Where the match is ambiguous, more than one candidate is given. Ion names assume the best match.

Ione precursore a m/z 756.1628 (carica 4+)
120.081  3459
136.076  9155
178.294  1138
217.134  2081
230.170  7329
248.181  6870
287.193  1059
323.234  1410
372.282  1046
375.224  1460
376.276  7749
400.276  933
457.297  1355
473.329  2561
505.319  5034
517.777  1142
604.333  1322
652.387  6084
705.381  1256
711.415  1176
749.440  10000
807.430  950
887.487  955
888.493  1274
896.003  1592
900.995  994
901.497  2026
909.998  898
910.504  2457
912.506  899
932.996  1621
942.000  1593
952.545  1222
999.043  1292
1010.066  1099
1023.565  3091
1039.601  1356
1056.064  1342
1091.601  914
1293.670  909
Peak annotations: 376.276 = y1 +K(tmt), 505.319 = y2 +E, 652.387 = y3 +F, 749.440 = y4 +P, 375.224 = y4++, 912.506 = y5 +Y, 287.193 = b1 +(tmt)-G, 400.276 = b2 +L, 457.297 = b3 +G, 604.333 = b4 +M(ox), 705.381 = b5 +T, 807.430 = b12++, 942.000 = b15++ +PAT, 887.487 = b7-H2O, 932.996 = b15-H2O++, 372.282 = a2, 120.081 = immonium F, 136.076 = immonium Y, 230.170 = whole tag
Likeliest peptide: (tmt)-GLGM(ox)TLSYLFREPATINYPFEK(tmt), probability 99%
Modified residues: a TMT 6/10/11-plex tag on the N-terminus, oxidation on M4 and a TMT 6/10/11-plex tag on K22 | Molecular formula: C135[13C]8H219N29[15N]2O38S | Monoisotopic mass: 3020.6087 Da | Error: +4.4 ppm | Matched intensity: 63% | Bond coverage: 12 of 21 | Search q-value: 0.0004

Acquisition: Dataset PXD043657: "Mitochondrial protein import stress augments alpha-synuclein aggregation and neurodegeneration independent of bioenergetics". Sample origin: Mus musculus. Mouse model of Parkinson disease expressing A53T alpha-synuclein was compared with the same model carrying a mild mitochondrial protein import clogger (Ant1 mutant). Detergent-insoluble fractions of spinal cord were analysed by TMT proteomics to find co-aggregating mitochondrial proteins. Sample conditions: material: spinal cord, Triton X-100 insoluble fraction; extract: 0.5% Triton X-100 insoluble fraction. Enzyme: trypsin. MS used: Orbitrap Fusion Lumos.